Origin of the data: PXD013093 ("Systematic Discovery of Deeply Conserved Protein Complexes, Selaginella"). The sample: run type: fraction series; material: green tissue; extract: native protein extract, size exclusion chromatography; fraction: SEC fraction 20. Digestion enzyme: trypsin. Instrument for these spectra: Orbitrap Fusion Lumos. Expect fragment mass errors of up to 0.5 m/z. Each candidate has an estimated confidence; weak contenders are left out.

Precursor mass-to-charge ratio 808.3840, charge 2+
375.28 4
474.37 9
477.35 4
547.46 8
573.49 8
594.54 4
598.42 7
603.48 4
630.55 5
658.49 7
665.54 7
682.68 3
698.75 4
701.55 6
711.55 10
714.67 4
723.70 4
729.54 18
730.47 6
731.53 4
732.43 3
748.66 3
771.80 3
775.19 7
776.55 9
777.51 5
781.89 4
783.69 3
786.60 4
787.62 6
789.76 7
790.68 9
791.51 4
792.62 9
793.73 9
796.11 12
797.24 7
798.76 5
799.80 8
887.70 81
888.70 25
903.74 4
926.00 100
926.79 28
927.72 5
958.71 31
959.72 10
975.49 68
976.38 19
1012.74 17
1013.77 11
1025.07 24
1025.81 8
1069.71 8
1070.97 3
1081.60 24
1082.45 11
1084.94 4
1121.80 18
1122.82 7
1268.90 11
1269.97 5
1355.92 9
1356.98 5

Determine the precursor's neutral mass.
The value is 1614.753 Da, the product of (m/z − 1.00728) and 2.

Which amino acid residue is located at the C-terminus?
Arginine (R).

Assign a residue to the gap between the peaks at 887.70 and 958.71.
Observed 71.01, residue mass 71.04, matched to alanine (A).

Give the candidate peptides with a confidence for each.
M[Oxidation]LSFYAPGWSGEVR
Posterior probability: 99%

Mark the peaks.
| m/z | ion |
|---|---|
| 547.46 | y5 |
| 790.68 | y7 |
| 887.70 | y8 |
| 958.71 | y9 |
| 1121.80 | y10 |
| 1268.90 | y11 |
| 1355.92 | y12 |
| 658.49 | b5 |
| 729.54 | b6 |
| 1069.71 | b9 |
| 711.55 | b6-H2O |
| 630.55 | a5 |
| 701.55 | a6 |
| 799.80 | p-H2O^2+ |
| 730.47 | b6 M+1 |
| 791.51 | y7 M+1 |
| 888.70 | y8 M+1 |
| 959.72 | y9 M+1 |
| 1122.82 | y10 M+1 |
| 1269.97 | y11 M+1 |
| 1356.98 | y12 M+1 |

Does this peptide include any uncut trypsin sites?
No missed cleavages.

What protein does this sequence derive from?
Uncharacterized protein (SELMODRAFT_447248, D8SXY9), residues 126 to 139 (shared; other genes: 1).

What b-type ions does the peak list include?
b5, b6 and b9.

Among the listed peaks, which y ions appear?
y5, y7, y8, y9, y10, y11 and y12.